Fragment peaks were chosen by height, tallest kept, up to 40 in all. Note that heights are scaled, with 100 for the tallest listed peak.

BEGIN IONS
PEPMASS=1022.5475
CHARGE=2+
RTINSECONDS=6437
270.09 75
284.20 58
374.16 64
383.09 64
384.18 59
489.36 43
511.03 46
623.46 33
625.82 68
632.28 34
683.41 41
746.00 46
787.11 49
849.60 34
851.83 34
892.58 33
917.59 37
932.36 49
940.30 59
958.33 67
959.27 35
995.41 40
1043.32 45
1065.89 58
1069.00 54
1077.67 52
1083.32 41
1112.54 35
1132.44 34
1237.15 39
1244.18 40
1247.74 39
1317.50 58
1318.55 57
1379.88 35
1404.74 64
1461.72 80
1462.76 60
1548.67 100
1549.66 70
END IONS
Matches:
1. VAVLISGSGTNLQALMDQAR, 0.90
Molecular formula: C86H150N26O29S
Error: +1.1 ppm
Share of listed intensity explained: 40%
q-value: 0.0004
Source protein: Trifunctional purine biosynthetic protein adenosine-3 isoform X1 (gart, A0AC58JEW7)
Observed mass: 2043.080 Da
Assigned peaks: 374.16 = y3 | 489.36 = y4 | 932.36 = y8 | 1317.50 = y12 | 1404.74 = y13 | 1461.72 = y14 | 1548.67 = y15 | 270.09 = b3 | 383.09 = b4 | 1112.54 = b12 | 1318.55 = y12 iso1 | 1462.76 = y14 iso1 | 1549.66 = y15 iso1

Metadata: In terms of species, the sample is from Danio rerio. Embryos dissociated with collagenase I; exosomes isolated from supernatant by ultracentrifugation; GFP-trap enrichment; nanoLC C18 100 min gradient on Orbitrap Fusion, HCD with ion trap MS2. Sample conditions: material: extracellular vesicles. Digestion was done with trypsin. Recorded with HCD fragmentation (instrument: LTQ Orbitrap). Fragments were measured at unit resolution, so match them within 0.5 m/z.